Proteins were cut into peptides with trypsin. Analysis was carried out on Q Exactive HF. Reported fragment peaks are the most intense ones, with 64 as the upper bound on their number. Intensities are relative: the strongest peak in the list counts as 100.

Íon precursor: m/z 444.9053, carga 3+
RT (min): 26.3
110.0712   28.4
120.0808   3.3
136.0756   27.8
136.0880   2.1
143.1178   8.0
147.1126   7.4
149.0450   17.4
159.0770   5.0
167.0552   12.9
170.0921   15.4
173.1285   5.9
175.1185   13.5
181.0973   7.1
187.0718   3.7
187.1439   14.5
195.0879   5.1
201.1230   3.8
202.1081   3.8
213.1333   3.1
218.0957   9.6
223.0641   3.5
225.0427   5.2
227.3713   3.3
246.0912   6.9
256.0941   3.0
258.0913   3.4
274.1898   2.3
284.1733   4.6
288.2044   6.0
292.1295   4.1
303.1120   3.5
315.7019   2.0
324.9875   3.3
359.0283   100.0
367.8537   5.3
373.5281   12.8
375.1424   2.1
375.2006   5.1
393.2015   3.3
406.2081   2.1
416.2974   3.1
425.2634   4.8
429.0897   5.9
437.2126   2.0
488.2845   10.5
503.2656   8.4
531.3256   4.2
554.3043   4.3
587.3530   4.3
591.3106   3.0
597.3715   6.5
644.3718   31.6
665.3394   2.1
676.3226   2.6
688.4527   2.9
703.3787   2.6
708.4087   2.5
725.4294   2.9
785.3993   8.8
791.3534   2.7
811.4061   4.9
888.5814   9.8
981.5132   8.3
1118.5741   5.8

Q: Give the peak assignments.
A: Imm-H 110.07; y1 175.12; a2 187.14; y3²⁺ 213.13; y2 288.20; y9³⁺ 373.53; y6²⁺ 406.21; y3 425.26; y4 554.30; y5-NH3 665.34; y6 811.41; y8 981.51; y9 1118.57

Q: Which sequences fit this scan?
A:
1) TLHGLEQEHLR 99%